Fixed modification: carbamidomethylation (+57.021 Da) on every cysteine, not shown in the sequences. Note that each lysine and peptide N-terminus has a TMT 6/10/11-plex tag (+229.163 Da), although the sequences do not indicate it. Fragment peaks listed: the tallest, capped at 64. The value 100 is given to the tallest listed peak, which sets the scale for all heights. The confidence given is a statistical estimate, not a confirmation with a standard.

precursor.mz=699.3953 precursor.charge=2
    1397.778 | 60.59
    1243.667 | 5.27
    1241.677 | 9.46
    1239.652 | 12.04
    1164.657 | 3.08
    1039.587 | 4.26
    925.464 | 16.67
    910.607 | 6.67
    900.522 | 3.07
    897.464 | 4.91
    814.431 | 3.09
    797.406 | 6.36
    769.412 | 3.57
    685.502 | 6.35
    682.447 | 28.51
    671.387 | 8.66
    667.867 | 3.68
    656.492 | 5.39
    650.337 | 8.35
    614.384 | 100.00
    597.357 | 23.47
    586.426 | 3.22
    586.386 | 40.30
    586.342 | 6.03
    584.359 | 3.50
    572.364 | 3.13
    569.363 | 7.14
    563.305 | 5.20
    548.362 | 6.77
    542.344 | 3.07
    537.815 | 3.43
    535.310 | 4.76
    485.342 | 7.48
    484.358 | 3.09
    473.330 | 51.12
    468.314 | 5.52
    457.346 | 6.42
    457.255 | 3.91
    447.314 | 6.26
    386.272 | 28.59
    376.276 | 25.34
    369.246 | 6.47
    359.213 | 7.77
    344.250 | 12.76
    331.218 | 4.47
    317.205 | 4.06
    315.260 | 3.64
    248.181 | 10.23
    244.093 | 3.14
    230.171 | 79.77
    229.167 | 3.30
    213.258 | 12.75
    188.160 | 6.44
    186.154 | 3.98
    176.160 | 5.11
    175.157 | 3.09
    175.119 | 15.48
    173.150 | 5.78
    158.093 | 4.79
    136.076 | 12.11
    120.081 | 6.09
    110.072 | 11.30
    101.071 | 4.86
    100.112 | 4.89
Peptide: EGFSFQPK, 99%
Modified residues: only the fixed ones
Molecular formula: C60[13C]8H102N12[15N]2O17
Calculated mass: 1396.7756 Da
Matched intensity: 30%
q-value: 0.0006
From protein: Ribosomal protein S6 kinase beta-2 (RPS6KB2, Q9UBS0)
Position in protein: 400-407
Measured neutral mass: 1396.776 Da
Fragment assignments: {"y1+": 376.28, "y2+": 473.33, "y7+": 1039.59, "b1+": 359.21, "b3+": 563.31, "b4+": 650.34, "b5+": 797.41, "b6+": 925.46, "y3-NH3+": 584.36, "a1+": 331.22, "a3+": 535.31, "a5+": 769.41, "a6+": 897.46, "Imm-Q": 101.07, "Imm-F": 120.08, "cleaved tag": 230.17}

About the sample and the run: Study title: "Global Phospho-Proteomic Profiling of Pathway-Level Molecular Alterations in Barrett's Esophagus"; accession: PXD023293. organism=Homo sapiens. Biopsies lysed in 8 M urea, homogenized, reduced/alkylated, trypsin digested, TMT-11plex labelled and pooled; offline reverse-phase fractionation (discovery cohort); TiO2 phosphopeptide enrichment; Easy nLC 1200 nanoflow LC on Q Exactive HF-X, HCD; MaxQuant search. Conditions of this sample: material: esophageal biopsy; multiplexed: Barrett's esophagus, paired adjacent normal and non-Barrett's control biopsies. The proteins had been digested by trypsin. The instrument in this experiment was Q Exactive HF-X. Where isotope peaks gave a fragment's charge, it was converted to its singly charged m/z.